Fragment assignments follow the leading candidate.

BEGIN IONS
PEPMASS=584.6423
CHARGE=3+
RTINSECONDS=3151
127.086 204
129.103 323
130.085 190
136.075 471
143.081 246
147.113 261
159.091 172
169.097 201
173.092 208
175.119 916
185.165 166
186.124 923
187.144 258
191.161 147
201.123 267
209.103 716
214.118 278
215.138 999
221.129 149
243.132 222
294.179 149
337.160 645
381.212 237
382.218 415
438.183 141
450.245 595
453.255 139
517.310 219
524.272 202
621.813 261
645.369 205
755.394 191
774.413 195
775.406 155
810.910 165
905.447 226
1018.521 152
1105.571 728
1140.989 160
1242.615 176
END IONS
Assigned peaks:
- a2, 215.138
- y1, 175.119
- y9, 1105.571
- y10++, 621.813
- y7, 905.447
- b2, 243.132
- y4, 517.310
- y5, 645.369
- y6, 774.413
- y13++, 755.394
- y10, 1242.615
- y14-H2O++, 810.910
- y8, 1018.521
Putative IDs:
1. IEGPLHSLMEQTQLR: confident, 99%
Molecular formula: C75H126N22O24S | Calculated monoisotopic mass: 1750.9036 Da | Matched intensity: 37% | Bond coverage: 9 of 14 | Precursor neutral mass: 1750.905 Da

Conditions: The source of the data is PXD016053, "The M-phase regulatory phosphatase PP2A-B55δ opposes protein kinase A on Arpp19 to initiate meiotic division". Sample source (organism): Xenopus laevis. The study asks which phosphatase dephosphorylates Arpp19 at serine 109 to release Xenopus oocytes from prophase arrest in response to progesterone, and identifies PP2A-B55δ. Proteomic analysis by LC-MS/MS was used in support of this work. The digestion used trypsin. These spectra were measured on Q Exactive Plus.